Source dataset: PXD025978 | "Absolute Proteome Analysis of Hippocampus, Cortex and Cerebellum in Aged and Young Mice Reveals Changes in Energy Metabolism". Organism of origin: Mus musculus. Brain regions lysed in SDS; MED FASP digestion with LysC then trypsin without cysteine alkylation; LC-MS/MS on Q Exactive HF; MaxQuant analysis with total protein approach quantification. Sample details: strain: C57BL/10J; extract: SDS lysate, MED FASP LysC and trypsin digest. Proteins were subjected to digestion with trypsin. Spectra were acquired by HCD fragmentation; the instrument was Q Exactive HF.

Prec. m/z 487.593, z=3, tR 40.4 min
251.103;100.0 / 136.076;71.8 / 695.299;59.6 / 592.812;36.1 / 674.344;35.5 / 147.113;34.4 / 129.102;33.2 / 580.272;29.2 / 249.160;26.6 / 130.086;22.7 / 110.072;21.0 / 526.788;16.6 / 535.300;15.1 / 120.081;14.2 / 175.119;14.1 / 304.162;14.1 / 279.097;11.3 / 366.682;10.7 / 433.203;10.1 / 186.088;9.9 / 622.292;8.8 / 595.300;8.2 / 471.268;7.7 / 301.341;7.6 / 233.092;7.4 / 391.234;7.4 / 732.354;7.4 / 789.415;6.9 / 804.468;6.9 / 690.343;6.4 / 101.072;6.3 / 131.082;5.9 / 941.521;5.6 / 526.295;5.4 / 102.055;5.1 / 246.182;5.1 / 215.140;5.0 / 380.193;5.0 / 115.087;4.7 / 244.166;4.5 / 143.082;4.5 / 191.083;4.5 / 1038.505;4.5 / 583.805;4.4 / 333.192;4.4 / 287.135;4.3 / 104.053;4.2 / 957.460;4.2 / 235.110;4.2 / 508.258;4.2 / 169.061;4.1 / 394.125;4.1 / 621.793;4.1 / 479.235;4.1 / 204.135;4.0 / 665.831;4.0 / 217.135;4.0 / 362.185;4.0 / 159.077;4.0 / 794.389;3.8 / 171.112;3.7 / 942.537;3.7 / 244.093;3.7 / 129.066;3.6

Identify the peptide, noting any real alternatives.
LYDQHIRGSPFK (99%)

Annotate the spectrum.
101.072,immonium Q
110.072,immonium H
120.081,immonium F
129.102,y1-H2O
130.086,y1-NH3
136.076,immonium Y
147.113,y1
244.093,int(DQ)
249.160,a2
391.234,y3
471.268,y8++
526.295,y9-H2O++
526.788,y9-NH3++
535.300,y9++
583.805,y10-H2O++
592.812,y10++
665.831,y11-NH3++
674.344,y11++
804.468,y7
941.521,y8
Looks chimeric with: DYDFEER/2 at m/z 487.20, with y1 175.119, b2 279.097, y2 304.162, b3 394.125, y3 433.203, y4 580.272, y5 695.299